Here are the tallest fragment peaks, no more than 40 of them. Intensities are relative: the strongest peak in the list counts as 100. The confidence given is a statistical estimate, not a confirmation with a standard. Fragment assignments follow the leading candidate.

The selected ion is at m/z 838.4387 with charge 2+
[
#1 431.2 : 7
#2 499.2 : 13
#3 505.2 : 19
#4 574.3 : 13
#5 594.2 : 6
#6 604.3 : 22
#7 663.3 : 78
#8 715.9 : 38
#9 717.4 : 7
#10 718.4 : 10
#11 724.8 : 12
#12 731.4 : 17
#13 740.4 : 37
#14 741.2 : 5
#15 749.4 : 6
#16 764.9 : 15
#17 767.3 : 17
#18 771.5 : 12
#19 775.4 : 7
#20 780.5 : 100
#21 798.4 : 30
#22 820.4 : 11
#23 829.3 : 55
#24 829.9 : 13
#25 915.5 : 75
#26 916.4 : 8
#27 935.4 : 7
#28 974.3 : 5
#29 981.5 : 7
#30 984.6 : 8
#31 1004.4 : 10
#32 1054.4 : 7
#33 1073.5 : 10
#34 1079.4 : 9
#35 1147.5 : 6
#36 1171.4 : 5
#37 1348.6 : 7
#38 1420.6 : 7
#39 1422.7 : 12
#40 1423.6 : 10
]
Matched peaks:
  505.2 y2 +K(tmt)E
  604.3 y3 +V
  717.4 y4 +I
  915.5 y6 +PT
  431.2 b2 +(tmt)-SN
  594.2 b3 +Y
  1171.4 b8
  764.9 b9²⁺ +K(tmt)
  984.6 y7-H3PO4
  1147.5 y8-H3PO4
  574.3 y8-H3PO4²⁺
  663.3 b4-H3PO4
  974.3 b7-H3PO4
  1054.4 b7-H2O
  1073.5 b8-H3PO4
  715.9 b9-H3PO4²⁺
  829.3 prec-H2O²⁺
  916.4 y6 13C
Possible sequences: {"(tmt)-SNYS(ph)PTIVK(tmt)E": "99%"}
Formula: C66[13C]8H121N14[15N]2O25P
Error: -0.4 ppm
Share of listed intensity explained: 52%
Bond coverage: 7 of 9
Species: Homo sapiens
Measured neutral mass: 1674.863 Da
Residues whose order the peaks leave open: S1-N2, P5-T6

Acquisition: Source organism: Homo sapiens. Sample conditions: material: liver biopsy; clinical group: chronic hepatitis C virus infection; treatment: before and after direct-acting antiviral therapy mixed in TMT plex. Instrument of acquisition: Orbitrap Fusion. Fragments were measured at unit resolution, so match them within 0.5 m/z.